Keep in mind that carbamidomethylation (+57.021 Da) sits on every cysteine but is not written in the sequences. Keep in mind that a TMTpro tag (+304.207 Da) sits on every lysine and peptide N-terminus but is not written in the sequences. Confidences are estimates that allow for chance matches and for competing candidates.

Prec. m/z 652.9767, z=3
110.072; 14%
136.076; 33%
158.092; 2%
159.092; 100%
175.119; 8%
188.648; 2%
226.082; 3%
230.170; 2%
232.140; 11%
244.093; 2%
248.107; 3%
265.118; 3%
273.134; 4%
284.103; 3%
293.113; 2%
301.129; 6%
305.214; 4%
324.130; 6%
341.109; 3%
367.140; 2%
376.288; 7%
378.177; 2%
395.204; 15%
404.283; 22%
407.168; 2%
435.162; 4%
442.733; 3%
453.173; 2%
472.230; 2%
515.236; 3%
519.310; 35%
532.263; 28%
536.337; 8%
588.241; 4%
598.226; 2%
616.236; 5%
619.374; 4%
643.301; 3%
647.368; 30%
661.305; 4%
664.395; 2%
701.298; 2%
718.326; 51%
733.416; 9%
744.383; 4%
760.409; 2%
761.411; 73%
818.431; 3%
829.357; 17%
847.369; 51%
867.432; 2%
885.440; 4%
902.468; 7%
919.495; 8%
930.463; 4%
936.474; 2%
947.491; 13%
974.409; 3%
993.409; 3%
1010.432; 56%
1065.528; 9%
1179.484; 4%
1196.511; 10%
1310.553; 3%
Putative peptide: VDQNWYEGEHYGR (99%)
Precursor mass error: -0.2 ppm | Matched intensity: 89% | Protein match: Sorbin and SH3 domain-containing protein 2 isoform X1 (SORBS2, A0A9F5MUI1) | Location: 730-742 | Precursor neutral mass: 1955.908 Da | Residues whose order the peaks leave open: none
Peak identities:
immonium W 159.09
b4 761.41
y8 1010.43
y7 847.37
y6 718.33
b2 519.31
immonium Y 136.08
b3 647.37
y4 532.26
b1 404.28
y7-18 829.36
y3 395.20
immonium H 110.07
b5 947.49
y2 232.14
y9 1196.51
a4 733.42
a5 919.50
y1 175.12
a1 376.29
internal NW 301.13
internal GEH 324.13
y9-17 1179.48
internal NW-28 273.13
whole tag 305.21
y5 661.31
a3 619.37
b4-17 744.38
b5-17 930.46
y5-18 643.30
y8-17 993.41
y4-17 515.24
y10 1310.55
internal YE-28 265.12
internal EGEH 453.17
internal DQ 244.09
internal YE 293.11
y6-17 701.30
y3-17 378.18
y1-17 158.09

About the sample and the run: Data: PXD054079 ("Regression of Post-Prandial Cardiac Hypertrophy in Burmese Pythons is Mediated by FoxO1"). The sample comes from Python bivittatus. The sample: material: heart ventricle tissue; mixed: pooled feeding timepoints (TMT multiplex). The peptides come from proteins digested with trypsin. Measured on Q Exactive HF-X. Note that fragments of known charge are reported as if singly charged.